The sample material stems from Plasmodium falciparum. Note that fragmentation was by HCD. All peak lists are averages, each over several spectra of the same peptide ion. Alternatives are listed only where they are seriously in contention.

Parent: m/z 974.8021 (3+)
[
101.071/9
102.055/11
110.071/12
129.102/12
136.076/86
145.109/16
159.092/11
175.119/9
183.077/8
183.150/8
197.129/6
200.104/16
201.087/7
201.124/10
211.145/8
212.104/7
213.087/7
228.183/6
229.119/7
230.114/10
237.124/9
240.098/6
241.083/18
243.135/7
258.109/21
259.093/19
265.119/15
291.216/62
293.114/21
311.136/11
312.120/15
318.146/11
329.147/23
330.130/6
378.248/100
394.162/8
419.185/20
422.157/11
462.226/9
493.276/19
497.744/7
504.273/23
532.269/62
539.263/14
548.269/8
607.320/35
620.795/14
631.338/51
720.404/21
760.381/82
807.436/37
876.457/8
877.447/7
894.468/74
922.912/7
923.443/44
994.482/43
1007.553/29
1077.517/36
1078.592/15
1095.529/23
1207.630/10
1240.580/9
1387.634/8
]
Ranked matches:
#1 (itraq4)-GC(cam)GIVEYATYEEAQEAISSLNDSK(itraq4) - 0.99
Modifications: an iTRAQ 4-plex tag on the N-terminus, carbamidomethylation on C2 and an iTRAQ 4-plex tag on K24
Formula: C119[13C]6H196N30[15N]2O46S
Bonds covered: 18 of 23
What each peak is:
291.216 y1
378.248 y2
493.276 y3
607.320 y4
720.404 y5
807.436 y6
894.468 y7
1007.553 y8
1078.592 y9
1207.630 y10
419.185 b3
532.269 b4
631.338 b5
760.381 b6
923.443 b7
994.482 b8
1095.529 b9
1387.634 b11
876.457 y7-H2O
877.447 y7-NH3
1077.517 b9-H2O
1240.580 b10-H2O
504.273 a4
183.077 internal EA-H2O
200.104 internal AQ
201.087 internal EA
201.124 internal IS
229.119 internal VE
230.114 internal QE-CO
237.124 internal TY-CO
240.098 internal QE-H2O
241.083 internal EE-H2O
258.109 internal QE
259.093 internal EE
265.119 internal TY
293.114 internal EY
311.136 internal EAQ-H2O
312.120 internal EEA-H2O
329.147 internal EAQ
330.130 internal EEA
394.162 internal TYE
422.157 internal YEE
101.071 imm Q
102.055 imm E
136.076 imm Y
145.109 tag ion